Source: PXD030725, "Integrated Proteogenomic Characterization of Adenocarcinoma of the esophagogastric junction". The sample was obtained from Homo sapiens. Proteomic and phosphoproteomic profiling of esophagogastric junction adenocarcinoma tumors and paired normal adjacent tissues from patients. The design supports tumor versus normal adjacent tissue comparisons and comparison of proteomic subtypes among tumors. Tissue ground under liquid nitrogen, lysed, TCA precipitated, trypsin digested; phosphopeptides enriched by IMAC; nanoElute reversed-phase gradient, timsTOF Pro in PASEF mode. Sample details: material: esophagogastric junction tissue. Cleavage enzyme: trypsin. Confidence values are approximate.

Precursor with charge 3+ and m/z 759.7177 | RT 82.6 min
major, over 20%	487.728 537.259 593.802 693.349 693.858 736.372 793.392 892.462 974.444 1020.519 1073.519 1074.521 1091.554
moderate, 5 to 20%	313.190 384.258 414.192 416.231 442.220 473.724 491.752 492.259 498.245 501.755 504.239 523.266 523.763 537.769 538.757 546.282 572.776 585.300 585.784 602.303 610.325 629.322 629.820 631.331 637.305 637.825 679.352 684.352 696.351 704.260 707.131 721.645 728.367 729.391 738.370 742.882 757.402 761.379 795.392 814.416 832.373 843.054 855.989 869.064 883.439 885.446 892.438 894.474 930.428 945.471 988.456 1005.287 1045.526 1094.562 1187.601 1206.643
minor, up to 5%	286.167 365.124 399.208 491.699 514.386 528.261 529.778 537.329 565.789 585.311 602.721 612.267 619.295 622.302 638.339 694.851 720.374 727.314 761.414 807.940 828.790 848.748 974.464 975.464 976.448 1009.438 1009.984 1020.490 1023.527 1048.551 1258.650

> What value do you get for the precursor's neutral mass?
The neutral mass is 2276.131 Da, from (m/z − 1.00728) × 3.

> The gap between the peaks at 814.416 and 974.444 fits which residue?
The step is 160.028; cysteine (C) with carbamidomethylation has residue mass 160.031 and matches it.

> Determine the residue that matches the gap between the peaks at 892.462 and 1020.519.
Taking the difference yields 128.057, in agreement with glutamine (Q), residue mass 128.059.

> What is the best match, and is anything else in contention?
QRPDLFGC[Carbamidomethyl]VIAQVGVMDMLK [0.99]

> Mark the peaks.
637.305 -> y5; 736.372 -> y6; 793.392 -> y7; 892.462 -> y8; 1020.519 -> y9; 1091.554 -> y10; 546.282 -> y10(2+); 610.325 -> b5; 757.402 -> b6; 814.416 -> b7; 974.444 -> b8; 487.728 -> b8(2+); 1073.519 -> b9; 537.259 -> b9(2+); 593.802 -> b10(2+); 629.322 -> b11(2+); 693.349 -> b12(2+); 742.882 -> b13(2+); 619.295 -> y5-18; 501.755 -> y9-18(2+); 1074.521 -> y10-17; 537.769 -> y10-17(2+); 1187.601 -> y11-17; 528.261 -> b9-18(2+); 585.300 -> b10-17(2+); 684.352 -> b12-18(2+); 1045.526 -> a9; 365.124 -> internal FGC[Carbamidomethyl]; 629.820 -> b11(2+)+i

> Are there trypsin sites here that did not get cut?
Zero.

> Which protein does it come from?
Prolyl endopeptidase (PREP, P48147), residues 566 to 585.

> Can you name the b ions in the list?
b5, b6, b7, b8, b9, b10, b11, b12 and b13.